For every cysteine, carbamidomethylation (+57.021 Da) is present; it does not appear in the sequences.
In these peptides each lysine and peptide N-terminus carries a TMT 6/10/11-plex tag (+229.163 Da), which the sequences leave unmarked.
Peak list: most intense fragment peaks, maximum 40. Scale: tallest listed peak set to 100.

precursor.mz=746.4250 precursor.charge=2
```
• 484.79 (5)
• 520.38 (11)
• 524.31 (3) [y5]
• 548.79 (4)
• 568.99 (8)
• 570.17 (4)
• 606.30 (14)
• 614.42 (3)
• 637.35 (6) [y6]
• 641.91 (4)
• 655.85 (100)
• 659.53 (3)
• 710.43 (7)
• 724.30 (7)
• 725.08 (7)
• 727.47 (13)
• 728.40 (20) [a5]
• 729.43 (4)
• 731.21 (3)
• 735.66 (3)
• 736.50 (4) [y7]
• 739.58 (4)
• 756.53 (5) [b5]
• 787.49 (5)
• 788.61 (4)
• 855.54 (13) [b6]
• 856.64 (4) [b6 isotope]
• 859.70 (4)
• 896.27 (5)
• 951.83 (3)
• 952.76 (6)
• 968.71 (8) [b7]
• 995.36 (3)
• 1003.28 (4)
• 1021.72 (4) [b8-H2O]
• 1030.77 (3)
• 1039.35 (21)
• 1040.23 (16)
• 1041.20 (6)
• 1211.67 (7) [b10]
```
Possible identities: {"GGLLWVLAGDVY": "99%"}
Matched intensity: 21%; Bond coverage: 4 of 11; Measured neutral mass: 1490.835 Da

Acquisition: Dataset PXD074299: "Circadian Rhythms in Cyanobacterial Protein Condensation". The sample under study is from Synechococcus elongatus PCC 7942 = FACHB-805. Sample details: strain: PCC 7942; time: dawn; extract: insoluble pellet fraction. The proteins underwent trypsin digestion. The peptide ions were fragmented by CID; the mass spectrometer was Orbitrap Fusion Lumos. Expect fragment mass errors of up to 0.5 m/z.